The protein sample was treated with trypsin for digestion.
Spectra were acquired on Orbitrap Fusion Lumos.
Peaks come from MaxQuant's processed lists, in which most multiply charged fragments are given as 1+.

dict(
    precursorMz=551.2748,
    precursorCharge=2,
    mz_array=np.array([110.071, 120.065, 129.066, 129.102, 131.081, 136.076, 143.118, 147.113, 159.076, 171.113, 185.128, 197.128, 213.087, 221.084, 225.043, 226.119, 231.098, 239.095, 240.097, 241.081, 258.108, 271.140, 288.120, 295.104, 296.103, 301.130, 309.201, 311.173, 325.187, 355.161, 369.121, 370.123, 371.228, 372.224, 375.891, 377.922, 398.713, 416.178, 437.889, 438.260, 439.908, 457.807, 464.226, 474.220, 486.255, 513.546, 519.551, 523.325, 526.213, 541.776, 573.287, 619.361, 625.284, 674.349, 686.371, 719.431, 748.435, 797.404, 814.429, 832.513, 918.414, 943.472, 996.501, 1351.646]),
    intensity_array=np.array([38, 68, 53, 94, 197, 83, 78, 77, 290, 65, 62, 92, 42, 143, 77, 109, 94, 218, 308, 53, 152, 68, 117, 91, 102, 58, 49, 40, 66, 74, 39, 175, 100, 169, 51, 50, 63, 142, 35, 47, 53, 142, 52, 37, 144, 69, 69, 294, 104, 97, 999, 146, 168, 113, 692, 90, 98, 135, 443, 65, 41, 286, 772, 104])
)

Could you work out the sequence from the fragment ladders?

Precursor at m/z 551.2748 and 2+, hence neutral mass 1100.535 Da.

Reading from the C-terminal end, the y series starts at water plus a proton (19.018):
y1 185.128: +166.110 = R(+10.01)
y3 371.228: +186.100 = perhaps S + V (order unknown)
y4 486.255: +115.027 = D
y5 573.287: +87.032 = S
y6 686.371: +113.084 = L/I
y7 814.429: +128.058 = Q
y8 943.472: +129.043 = E
Intact peptide (MH+) less the final y ion: 158.07 = perhaps A + S, or G + T (order unknown)

b ladder from the N-terminus, baseline proton = 1.007:
b2 159.076: +158.069 = perhaps A + S, or G + T (order unknown)
b3 288.120: +129.044 = E
b4 416.178: +128.058 = Q

That gives <158.069>EQLSD<186.100>R(+10); these steps do not settle the rest. L stands for leucine or isoleucine, which have the same mass.

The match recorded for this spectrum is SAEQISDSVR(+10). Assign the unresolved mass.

- SA: calculated 158.069, observed 158.069
- SV: calculated 186.100, observed 186.100
The whole peptide comes to 1100.534 Da, against 1100.535 measured.

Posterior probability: 99%
Assignments:
131.081: a2
159.076: b2
185.128: y1
240.097: internal-EQ-H2O
258.108: internal-EQ
288.120: b3
371.228: y3
398.713: y7-H2O++
416.178: b4
486.255: y4
573.287: y5
686.371: y6
797.404: y7-NH3
814.429: y7
943.472: y8
996.501: y9-H2O